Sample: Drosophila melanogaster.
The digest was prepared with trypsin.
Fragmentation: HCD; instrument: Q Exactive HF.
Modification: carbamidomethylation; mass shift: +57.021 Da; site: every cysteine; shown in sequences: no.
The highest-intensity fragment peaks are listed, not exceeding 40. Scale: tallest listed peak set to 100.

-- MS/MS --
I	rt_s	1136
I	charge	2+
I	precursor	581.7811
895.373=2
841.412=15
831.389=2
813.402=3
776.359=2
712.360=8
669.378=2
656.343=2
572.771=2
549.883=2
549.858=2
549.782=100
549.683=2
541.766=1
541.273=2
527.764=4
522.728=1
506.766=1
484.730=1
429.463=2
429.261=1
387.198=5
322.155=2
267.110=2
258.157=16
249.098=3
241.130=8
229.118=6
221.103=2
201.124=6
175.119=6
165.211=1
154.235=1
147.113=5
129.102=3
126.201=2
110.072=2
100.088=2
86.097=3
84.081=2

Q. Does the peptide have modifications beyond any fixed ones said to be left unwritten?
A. Yes - oxidation on M8.

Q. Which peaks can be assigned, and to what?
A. 175.119 y1 | 322.155 y2 | 776.359 y6 | 258.157 b2 | 387.198 b3 | 712.360 b6 | 841.412 b7 | 241.130 b2-NH3 | 549.782 precursor-CH4SO²⁺ | 572.771 precursor-H2O²⁺

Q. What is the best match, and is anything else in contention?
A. TREPVEEM[Oxidation]R
Probability correct: 0.99

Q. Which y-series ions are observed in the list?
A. y1, y2 and y6.

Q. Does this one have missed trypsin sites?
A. 1 in total, after R2.

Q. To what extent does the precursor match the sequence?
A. The theoretical value, m/z 581.7797, yields a relative error of +2.4 ppm.

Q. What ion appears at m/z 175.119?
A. m/z 175.119 is identified as y1, representing the last residue (R), charge 1+.